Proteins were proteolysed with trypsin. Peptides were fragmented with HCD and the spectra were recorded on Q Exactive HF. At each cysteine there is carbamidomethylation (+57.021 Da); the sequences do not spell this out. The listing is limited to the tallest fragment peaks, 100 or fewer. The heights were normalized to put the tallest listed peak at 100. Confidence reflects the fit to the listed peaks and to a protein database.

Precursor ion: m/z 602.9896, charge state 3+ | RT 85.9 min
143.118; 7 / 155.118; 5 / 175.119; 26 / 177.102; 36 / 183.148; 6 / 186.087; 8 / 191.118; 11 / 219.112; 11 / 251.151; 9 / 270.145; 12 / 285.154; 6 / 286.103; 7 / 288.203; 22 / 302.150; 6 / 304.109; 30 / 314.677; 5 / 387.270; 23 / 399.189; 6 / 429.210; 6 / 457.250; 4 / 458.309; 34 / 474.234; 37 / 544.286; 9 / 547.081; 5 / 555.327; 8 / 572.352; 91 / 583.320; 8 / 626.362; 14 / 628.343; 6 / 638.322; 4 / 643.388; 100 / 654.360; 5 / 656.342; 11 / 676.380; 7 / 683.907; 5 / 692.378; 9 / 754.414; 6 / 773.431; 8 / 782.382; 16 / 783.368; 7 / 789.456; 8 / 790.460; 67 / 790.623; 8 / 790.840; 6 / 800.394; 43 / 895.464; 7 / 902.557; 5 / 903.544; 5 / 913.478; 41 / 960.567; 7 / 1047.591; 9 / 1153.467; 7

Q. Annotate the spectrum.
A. {"y1": 175.119, "y2": 288.203, "y3": 387.270, "y4": 458.309, "y5": 572.352, "y6": 643.388, "y7": 790.460, "y8": 903.544, "y9": 960.567, "y10": 1047.591, "b4": 429.210, "y5-NH3": 555.327, "y6-NH3": 626.362, "y7-NH3": 773.431, "internal AN": 186.087, "internal FA-CO": 191.118, "internal FA": 219.112, "internal NAV": 285.154}

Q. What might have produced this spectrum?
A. [+42.0106]-AFPAMSLSGLFANAVLR
Match confidence: 99%